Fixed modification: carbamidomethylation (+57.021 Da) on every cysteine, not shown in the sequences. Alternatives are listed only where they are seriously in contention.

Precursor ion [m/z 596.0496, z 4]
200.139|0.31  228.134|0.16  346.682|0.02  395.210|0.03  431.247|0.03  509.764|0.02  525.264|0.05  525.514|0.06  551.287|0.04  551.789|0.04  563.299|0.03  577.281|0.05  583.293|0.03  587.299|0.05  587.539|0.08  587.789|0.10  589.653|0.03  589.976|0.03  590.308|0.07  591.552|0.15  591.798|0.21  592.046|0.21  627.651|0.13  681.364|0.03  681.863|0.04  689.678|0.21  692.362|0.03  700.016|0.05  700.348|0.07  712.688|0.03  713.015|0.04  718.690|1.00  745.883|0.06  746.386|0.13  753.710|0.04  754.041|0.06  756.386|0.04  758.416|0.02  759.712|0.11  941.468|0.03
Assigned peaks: 758.416 is y7, 627.651 is y17+++, 689.678 is y18+++, 718.690 is y19+++, 756.386 is y20+++, 228.134 is b2, 200.139 is a2, 591.552 is p-H2O++++, 591.798 is p-NH3++++, 592.046 is p-NH3++++ 13C
Top hit: NLSWGLNCKNIGHEVDGNVVR - very likely
Mods: only the fixed ones | Formula: C101H161N33O32S | Precursor mass error: -0.6 ppm | Share of listed intensity explained: 62% | Measured neutral mass: 2380.169 Da

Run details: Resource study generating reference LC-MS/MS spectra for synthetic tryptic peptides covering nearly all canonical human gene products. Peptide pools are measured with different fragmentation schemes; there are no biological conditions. Conditions of this sample: run type: standard. Fragmentation mode: HCD. The sample consists of synthetic peptides.